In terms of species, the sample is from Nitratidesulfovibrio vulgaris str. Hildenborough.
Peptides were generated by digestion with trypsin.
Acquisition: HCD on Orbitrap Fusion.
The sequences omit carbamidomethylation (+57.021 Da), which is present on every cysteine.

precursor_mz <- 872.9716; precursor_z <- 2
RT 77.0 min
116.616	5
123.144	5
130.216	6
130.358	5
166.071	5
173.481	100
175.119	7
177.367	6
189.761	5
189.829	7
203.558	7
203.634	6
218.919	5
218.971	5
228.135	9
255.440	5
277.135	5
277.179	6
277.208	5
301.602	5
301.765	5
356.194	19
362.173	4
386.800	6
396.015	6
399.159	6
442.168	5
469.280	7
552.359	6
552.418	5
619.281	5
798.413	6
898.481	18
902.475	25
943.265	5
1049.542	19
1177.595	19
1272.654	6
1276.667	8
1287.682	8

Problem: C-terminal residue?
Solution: R (arginine).

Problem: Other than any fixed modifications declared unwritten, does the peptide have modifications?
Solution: Nope.

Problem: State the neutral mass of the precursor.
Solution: Computed: 1743.929 Da. Method: (m/z − 1.00728) × 2.

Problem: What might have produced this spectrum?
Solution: {"VQQLVQFGQINLSDR": "99%"}

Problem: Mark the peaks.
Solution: 902.475 = y8, 356.194 = b3, 1177.595 = y10, 1049.542 = y9, 228.135 = b2, 1276.667 = y11, 175.119 = y1, 469.280 = b4

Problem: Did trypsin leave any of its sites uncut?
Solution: None present.